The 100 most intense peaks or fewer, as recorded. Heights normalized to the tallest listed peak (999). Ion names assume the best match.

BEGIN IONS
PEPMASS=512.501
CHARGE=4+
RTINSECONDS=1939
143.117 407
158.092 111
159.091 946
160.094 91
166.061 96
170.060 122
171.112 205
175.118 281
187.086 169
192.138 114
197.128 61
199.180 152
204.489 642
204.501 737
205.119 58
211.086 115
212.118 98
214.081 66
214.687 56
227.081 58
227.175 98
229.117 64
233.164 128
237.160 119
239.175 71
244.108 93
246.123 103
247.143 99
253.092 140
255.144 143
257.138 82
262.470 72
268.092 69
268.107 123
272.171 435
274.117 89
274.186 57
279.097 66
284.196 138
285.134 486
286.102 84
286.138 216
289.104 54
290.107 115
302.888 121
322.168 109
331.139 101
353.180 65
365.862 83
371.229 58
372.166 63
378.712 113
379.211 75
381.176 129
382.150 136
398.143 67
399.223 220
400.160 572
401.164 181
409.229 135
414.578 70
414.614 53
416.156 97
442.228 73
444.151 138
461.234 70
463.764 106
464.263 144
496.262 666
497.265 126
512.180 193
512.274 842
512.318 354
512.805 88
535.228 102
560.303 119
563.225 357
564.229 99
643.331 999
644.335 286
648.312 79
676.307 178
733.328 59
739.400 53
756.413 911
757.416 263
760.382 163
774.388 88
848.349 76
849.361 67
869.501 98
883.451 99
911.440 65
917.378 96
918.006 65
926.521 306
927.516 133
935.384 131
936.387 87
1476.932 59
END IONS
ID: no peptide assigned

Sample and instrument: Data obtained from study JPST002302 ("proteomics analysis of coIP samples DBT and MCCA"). Species sampled: Mus musculus. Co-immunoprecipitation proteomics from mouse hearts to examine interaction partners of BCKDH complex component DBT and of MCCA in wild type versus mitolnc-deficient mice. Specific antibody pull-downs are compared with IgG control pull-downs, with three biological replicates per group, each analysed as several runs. Experimental condition: treatment: anti-MCCA antibody pull-down. Digest: trypsin. The mass spectrometer used was Q Exactive, with HCD as the fragmentation method.